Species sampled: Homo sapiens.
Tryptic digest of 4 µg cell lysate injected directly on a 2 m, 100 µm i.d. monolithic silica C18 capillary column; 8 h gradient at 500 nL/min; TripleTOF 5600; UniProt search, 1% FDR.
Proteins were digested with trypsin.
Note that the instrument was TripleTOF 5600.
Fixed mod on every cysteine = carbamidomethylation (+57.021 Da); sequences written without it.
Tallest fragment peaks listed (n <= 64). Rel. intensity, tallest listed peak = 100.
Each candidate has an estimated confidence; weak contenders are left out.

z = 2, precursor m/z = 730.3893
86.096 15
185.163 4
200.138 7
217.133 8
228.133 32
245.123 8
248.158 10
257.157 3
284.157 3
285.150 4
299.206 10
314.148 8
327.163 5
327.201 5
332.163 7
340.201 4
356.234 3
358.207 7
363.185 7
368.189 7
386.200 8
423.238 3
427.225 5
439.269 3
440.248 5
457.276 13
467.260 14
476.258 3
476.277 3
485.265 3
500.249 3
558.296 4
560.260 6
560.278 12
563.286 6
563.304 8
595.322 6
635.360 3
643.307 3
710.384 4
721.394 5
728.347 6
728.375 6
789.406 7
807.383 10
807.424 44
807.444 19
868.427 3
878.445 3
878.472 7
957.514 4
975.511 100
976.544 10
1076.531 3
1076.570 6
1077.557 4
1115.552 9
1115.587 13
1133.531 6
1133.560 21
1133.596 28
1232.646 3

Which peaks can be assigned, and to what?
248.158 [y2 +TK], 363.185 [y3 +D], 476.277 [y4 +I], 563.304 [y5 +S], 710.384 [y6 +F], 807.424 [y7 +P], 878.472 [y8 +A], 975.511 [y9 +P], 1076.570 [y10 +T], 1133.596 [y11 +G], 1232.646 [y12 +V], 228.133 [b3 +GGL], 327.201 [b4 +V], 485.265 [b6 +GT], 789.406 [y7-H2O], 957.514 [y9-H2O], 1115.587 [y11-H2O], 558.296 [y11-H2O 2+], 467.260 [b6-H2O], 635.360 [b8-H2O], 200.138 [a3], 299.206 [a4], 457.276 [a6], 721.394 [p-H2O 2+], 500.249 [int. PAPFS], 86.096 [L/I immonium]

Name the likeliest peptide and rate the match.
GGLVGTPAPFSIDTK, confident

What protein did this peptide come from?
Filamin-C (FLNC, Q14315), residues 1074 to 1088.

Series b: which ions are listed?
b3, b4 and b6.

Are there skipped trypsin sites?
Missed sites: 0.